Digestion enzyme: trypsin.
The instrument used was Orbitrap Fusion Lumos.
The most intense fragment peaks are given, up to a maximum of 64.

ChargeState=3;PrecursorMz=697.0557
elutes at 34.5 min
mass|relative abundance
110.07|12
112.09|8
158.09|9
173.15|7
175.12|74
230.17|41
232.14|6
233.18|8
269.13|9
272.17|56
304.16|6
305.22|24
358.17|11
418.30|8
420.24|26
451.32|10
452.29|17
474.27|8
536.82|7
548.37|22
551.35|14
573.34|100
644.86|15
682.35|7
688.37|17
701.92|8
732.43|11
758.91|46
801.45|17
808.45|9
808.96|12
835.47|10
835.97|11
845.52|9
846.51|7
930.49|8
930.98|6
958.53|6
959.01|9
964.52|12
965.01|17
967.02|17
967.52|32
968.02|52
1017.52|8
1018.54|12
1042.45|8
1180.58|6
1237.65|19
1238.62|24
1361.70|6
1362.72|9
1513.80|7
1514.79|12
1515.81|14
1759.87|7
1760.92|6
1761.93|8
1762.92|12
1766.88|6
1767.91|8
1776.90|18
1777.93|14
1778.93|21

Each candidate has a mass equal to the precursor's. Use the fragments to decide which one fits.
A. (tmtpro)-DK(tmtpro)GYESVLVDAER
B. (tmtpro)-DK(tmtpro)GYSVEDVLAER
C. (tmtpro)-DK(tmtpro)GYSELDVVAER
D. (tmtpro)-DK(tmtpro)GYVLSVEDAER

Option C: (tmtpro)-DK(tmtpro)GYSELDVVAER.

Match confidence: near certain
What each peak is: {"573.34": "y5", "175.12": "y1", "758.91": "b8²⁺", "420.24": "b1", "305.22": "cleaved tag", "688.37": "y6", "801.45": "y7", "644.86": "b6²⁺", "358.17": "y3-NH3", "835.97": "y12²⁺ isotope", "835.47": "y12²⁺", "808.45": "b9²⁺", "158.09": "y1-NH3", "930.49": "y8", "112.09": "imm R-NH3", "1017.52": "y9", "474.27": "y4", "536.82": "b4²⁺", "304.16": "y2", "1180.58": "y10"}